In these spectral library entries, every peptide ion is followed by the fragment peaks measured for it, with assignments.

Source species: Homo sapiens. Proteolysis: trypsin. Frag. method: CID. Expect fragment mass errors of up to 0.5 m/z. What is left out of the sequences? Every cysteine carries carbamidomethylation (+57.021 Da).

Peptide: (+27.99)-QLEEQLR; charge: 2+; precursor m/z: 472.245
770.4: 35
769.4: 106 b6
714.4: 23
675.4: 56 y5 13C
674.4: 237 y5
665.3: 34
656.2: 43
624.5: 29
601.0: 26
600.0: 161
591.0: 28
546.4: 38 y4 13C
545.3: 193 y4
544.4: 23
540.9: 135
528.3: 62
510.3: 23 b4-H2O
463.4: 1000 precursor-H2O 2+
462.0: 26
461.0: 31
459.9: 31
455.3: 222
454.3: 504
453.3: 456
452.7: 77
449.4: 54
444.3: 34
443.3: 139
442.3: 277
438.1: 22
437.2: 111
436.4: 93
435.3: 116
429.3: 22
428.3: 32
427.3: 41
426.3: 40
425.3: 56
421.4: 33
419.1: 61
418.3: 22
417.3: 38
416.3: 63 y3
415.3: 23
414.3: 71
413.3: 53
412.3: 40
411.3: 43
409.3: 22
400.3: 28
399.3: 123 b3 or y3-NH3
397.3: 29
394.4: 96 y6 2+
385.3: 23
383.2: 34
381.3: 25 b3-H2O
341.3: 26
339.2: 34
288.2: 62 y2
281.2: 23
270.2: 84 b2
242.2: 34 a2
183.1: 28
175.1: 57 y1
Estimated confidence: 90%

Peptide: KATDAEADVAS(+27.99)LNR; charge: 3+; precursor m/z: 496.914
902.5: 37 b9 13C
901.5: 54 b9
844.5: 34
803.5: 49
802.4: 169 y7 or b8
794.6: 66
793.5: 170
687.5: 37
659.2: 159
658.2: 35
645.0: 89
638.5: 115
637.6: 258
616.4: 36 b6
589.4: 106 y5 13C
588.4: 389 y5
577.8: 60
544.6: 33
518.3: 62 y4 13C
517.4: 340 y4
488.1: 69
486.9: 440 b10 2+
482.4: 38
481.7: 61
480.4: 168
479.3: 1000
478.2: 1000 b10-H2O 2+ or b10-NH3 2+
474.8: 39
471.3: 37
470.6: 31
468.3: 295
467.4: 164
466.6: 102
462.2: 42
461.3: 227
460.4: 145
454.4: 30
453.4: 52
452.3: 83
451.4: 584 b9 2+
450.4: 77
443.4: 40
442.4: 59
439.3: 56
438.4: 59
437.4: 188 y8 2+
436.4: 67
435.4: 43
425.4: 42
421.4: 33
414.3: 31
409.3: 39
408.6: 31
403.1: 32
402.0: 139 y7 2+ or b8 2+
397.4: 33
357.3: 48
344.4: 77
329.3: 45
295.3: 29
294.6: 67
289.2: 50 y2
201.2: 44
173.2: 56
Estimated confidence: 90%